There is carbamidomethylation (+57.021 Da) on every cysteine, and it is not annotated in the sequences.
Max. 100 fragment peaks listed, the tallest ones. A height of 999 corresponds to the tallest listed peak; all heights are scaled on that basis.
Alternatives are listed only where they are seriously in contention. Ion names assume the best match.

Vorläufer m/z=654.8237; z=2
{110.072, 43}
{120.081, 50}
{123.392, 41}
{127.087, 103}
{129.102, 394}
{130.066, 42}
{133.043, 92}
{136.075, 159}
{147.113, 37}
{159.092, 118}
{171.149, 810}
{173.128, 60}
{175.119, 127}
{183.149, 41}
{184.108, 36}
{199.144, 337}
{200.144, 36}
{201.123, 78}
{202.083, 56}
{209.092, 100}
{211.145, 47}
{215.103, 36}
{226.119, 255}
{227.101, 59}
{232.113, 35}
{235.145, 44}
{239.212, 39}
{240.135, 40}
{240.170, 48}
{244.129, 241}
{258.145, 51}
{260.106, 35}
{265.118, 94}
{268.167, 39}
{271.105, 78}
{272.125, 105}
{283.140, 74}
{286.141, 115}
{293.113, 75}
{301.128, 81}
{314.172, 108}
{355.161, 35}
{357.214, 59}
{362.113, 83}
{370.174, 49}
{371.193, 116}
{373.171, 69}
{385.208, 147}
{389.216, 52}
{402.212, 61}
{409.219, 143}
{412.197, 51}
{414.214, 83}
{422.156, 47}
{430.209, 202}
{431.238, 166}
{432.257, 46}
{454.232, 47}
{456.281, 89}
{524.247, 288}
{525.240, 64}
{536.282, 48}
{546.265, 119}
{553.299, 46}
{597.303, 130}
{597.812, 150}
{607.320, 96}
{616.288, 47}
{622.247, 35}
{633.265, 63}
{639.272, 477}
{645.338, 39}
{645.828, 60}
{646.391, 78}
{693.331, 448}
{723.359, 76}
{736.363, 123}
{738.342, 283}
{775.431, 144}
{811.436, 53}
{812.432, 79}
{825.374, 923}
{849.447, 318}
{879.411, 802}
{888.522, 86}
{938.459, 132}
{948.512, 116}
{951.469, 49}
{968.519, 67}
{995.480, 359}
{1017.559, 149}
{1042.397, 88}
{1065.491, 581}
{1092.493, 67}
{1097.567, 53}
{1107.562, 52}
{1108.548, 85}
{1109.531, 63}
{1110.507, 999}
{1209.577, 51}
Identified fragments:
175.119,y1+ +R
409.219,y3+ +FS
524.247,y4+ +D
639.272,y5+ +N(deam)
738.342,y6+ +V
825.374,y7+ +S
938.459,y8+ +L
995.480,y9+ +G
1110.507,y10+ +D
1209.577,y11+ +V
199.144,b2+ +VV
314.172,b3+ +D
371.193,b4+ +G
622.247,y5-NH3+
1092.493,y10-H2O+
553.299,b6-H2O+
171.149,a2+
240.135,internal-GLS-H2O
258.145,internal-GLS
272.125,internal-VDG
286.141,internal-DGL
357.214,internal-GLSV
373.171,internal-DGLS
385.208,internal-VDGL
120.081,immonium F
Best hit: VVDGLSVN(deam)DFSR
Posterior probability: 99%
Modifications: deamidation on N8
Molecular formula: C56H89N15O21
Intensity explained: 42%
Bonds covered: 10 of 11
Order taken from the database: F10-S11

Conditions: Origin (species): Scophthalmus maximus. The sample: material: liver lipid droplets; time: 48 hours post-injection; treatment: PBS injection (control). Protease used: trypsin. Instrument: Q Exactive HF, HCD.